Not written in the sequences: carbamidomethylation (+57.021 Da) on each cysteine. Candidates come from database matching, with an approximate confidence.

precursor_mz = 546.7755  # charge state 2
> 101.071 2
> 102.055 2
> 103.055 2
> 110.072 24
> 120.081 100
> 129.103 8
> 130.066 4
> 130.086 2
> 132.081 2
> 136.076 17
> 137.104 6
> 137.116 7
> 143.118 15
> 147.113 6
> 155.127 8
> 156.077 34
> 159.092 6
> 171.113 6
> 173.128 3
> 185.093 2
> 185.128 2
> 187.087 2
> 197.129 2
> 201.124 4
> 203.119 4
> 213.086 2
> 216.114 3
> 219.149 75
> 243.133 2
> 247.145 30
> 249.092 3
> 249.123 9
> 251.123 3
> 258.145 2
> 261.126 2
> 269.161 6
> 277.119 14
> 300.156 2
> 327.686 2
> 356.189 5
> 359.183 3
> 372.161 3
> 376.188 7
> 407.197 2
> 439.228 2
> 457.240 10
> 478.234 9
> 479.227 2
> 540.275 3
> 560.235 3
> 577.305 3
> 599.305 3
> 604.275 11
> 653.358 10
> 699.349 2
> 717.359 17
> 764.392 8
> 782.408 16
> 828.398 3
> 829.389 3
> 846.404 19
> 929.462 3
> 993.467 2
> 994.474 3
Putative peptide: VFELM[+15.9949]TSLH (0.99)
PTMs: oxidation on M5
Molecular formula: C49H77N11O15S
Theoretical neutral mass: 1091.5321 Da
Intensity explained: 73%
Cleavages seen: 8 of 8
Protein match: Proteasome activator complex subunit 1 (PSME1, Q06323)
Location: 156-164
Protein's organism: Homo sapiens
Order not fixed by the main ion series: none
Matched peaks: 102.055 is immonium E, 110.072 is immonium H, 120.081 is immonium F, 156.077 is y1, 173.128 is internal-SL-CO, 201.124 is internal-SL, 219.149 is a2, 243.133 is internal-EL, 247.145 is b2, 249.092 is internal-M[+15.9949]T, 249.123 is internal-FE-CO, 261.126 is internal-LM[+15.9949], 269.161 is y2, 277.119 is internal-FE, 356.189 is y3, 359.183 is y6++, 376.188 is b3, 439.228 is y4-H2O, 457.240 is y4, 540.275 is y5-CH4SO, 604.275 is y5, 653.358 is y6-CH4SO, 699.349 is y6-H2O, 717.359 is y6, 782.408 is y7-CH4SO, 828.398 is y7-H2O, 846.404 is y7, 993.467 is y8, 994.474 is y8 iso1

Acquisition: The sample under study is from Homo sapiens. Recorded for this sample: material: formalin-fixed paraffin-embedded tumor tissue; clinical group: diffuse large B-cell lymphoma; mixed: patient tumor and super-SILAC cell line standard; extract: tryptic peptides, strong anion exchange fractionation. Frag. method: HCD.